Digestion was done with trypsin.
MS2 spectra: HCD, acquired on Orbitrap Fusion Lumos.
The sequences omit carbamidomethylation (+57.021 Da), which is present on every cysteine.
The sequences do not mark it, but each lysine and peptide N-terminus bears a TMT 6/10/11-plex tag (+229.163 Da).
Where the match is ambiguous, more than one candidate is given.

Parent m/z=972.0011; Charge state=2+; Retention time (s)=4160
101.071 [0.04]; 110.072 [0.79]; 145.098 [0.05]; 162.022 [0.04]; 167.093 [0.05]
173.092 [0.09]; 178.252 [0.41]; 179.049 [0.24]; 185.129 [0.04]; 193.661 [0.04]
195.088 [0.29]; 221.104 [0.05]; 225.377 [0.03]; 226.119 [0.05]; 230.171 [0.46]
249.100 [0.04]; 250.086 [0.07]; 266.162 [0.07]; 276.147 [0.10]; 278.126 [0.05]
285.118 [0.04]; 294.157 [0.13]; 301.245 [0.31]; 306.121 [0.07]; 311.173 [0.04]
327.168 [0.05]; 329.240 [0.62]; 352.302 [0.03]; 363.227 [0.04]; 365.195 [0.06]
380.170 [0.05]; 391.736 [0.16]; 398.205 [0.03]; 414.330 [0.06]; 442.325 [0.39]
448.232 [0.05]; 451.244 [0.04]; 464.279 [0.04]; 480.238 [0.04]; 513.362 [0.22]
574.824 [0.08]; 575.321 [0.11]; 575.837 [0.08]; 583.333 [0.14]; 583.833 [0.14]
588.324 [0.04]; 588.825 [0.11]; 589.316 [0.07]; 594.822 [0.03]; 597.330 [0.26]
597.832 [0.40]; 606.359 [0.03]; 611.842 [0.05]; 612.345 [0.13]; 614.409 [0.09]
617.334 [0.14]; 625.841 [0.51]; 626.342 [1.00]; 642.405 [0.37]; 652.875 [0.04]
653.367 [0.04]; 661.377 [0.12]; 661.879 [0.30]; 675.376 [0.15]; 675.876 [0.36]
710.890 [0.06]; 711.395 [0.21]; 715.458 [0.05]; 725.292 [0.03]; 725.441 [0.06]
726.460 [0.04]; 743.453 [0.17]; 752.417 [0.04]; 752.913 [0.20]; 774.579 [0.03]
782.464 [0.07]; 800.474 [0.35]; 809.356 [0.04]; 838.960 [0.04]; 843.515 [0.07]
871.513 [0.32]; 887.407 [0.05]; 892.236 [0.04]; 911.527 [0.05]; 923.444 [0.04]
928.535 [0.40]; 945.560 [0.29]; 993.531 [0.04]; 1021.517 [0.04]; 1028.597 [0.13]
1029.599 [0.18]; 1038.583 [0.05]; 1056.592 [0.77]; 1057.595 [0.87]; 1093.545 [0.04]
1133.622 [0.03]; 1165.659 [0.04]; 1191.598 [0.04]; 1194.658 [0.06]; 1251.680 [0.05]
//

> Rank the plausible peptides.
1. VIAETGAGQHGVATATAC 99%

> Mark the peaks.
101.071 (Imm-Q); 110.072 (Imm-H); 145.098 (int AT-CO); 167.093 (int HG-CO); 173.092 (int AT); 179.049 (y1); 185.129 (int IA); 195.088 (int HG); 230.171 (tag ion); 250.086 (y2); 294.157 (int HGV); 301.245 (a1); 329.240 (b1); 365.195 (int HGVA); 380.170 (int GQHG); 414.330 (a2); 442.325 (b2); 513.362 (b3); 588.324 (b10-H2O 2+); 597.330 (b10 2+); 614.409 (a4); 625.841 (b11 2+); 642.405 (b4); 675.376 (b12 2+); 710.890 (b13 2+); 715.458 (a5); 725.441 (b5-H2O); 743.453 (b5); 752.417 (b14-H2O 2+); 782.464 (b6-H2O); 800.474 (b6); 843.515 (a7); 871.513 (b7); 887.407 (y9); 928.535 (b8); 1028.597 (a9); 1038.583 (b9-H2O); 1056.592 (b9); 1057.595 (b9 isotope)